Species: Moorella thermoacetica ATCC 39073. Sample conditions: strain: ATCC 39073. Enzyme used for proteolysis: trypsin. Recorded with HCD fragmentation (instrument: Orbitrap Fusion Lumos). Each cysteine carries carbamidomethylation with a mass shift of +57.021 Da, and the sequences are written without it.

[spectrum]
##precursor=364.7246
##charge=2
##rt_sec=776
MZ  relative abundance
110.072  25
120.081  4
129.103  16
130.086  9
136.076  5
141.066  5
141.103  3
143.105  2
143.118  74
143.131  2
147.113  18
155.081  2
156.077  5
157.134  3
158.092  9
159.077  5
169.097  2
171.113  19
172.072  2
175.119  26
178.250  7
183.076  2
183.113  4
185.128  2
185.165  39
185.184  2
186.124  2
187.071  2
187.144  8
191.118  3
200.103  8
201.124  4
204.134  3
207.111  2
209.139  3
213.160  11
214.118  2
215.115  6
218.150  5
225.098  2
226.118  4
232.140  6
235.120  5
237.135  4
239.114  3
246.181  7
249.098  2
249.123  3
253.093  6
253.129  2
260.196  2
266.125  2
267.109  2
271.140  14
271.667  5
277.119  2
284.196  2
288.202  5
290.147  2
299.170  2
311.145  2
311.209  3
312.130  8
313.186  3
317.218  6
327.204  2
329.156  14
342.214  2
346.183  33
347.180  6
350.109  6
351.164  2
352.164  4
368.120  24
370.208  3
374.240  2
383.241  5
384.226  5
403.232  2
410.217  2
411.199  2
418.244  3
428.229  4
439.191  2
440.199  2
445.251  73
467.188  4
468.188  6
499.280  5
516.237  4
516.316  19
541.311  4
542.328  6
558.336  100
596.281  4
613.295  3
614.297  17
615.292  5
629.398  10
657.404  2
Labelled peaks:
| m/z | ion |
|---|---|
| 175.119 | y1 +R |
| 232.140 | y2 +G |
| 346.183 | y3 +N |
| 445.251 | y4 +V |
| 558.336 | y5 +I |
| 657.404 | y6 +V |
| 171.113 | b2 +AV |
| 284.196 | b3 +I |
| 158.092 | y1-NH3 |
| 215.115 | y2-NH3 |
| 329.156 | y3-NH3 |
| 428.229 | y4-NH3 |
| 541.311 | y5-NH3 |
| 143.118 | a2 |
| 172.072 | internal NG |
| 185.165 | internal VI-CO |
| 186.124 | internal VN-CO |
| 213.160 | internal VI |
| 214.118 | internal VN |
| 271.140 | internal VNG |
| 327.204 | internal IVN |
| 384.226 | internal IVNG |
First choice: AVIVNGR
Probability correct: 99%
Alternatives: none
PTMs: none | Chemical formula: C31H57N11O9 | Matched intensity: 54%